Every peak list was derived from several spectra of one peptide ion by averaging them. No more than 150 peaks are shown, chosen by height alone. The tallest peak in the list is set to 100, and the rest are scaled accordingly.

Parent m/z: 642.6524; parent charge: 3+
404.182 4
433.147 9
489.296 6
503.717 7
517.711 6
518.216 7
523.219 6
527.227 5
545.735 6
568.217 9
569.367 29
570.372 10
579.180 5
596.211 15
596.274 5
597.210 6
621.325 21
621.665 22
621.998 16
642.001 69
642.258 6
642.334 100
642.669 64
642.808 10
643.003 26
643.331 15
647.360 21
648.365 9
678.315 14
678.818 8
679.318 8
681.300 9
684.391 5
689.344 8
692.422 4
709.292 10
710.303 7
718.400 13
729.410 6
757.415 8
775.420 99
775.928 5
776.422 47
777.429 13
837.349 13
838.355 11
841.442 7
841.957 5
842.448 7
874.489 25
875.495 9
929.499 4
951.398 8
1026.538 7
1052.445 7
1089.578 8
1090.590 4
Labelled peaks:
489.296 → y4
647.360 → y6 +GT
718.400 → y7 +A
775.420 → y8 +G
874.489 → y9 +V
1089.578 → y11 +NT
433.147 → b3 +WMD
596.211 → b4 +Y
709.292 → b5 +I
837.349 → b6 +Q
951.398 → b7 +N
1052.445 → b8 +T
757.415 → y8-H2O
568.217 → a4
681.300 → a5
523.219 → internal MDYI
597.210 → b4 13C
648.365 → y6 13C
710.303 → b5 13C
776.422 → y8 13C
777.429 → y8 13C2
838.355 → b6 13C
875.495 → y9 13C
1090.590 → y11 13C
Sequences that fit:
  WMDYIQNTVGAGTTLQK, probability 0.99
Modifications: none | Calculated monoisotopic mass: 1924.9353 Da | Bond coverage: 10 of 16 | Residues the ladder does not order: W1-D3, G12-T13, T14-K17

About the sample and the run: Material from Zea mays was analysed. For these spectra the fragmentation method was CID.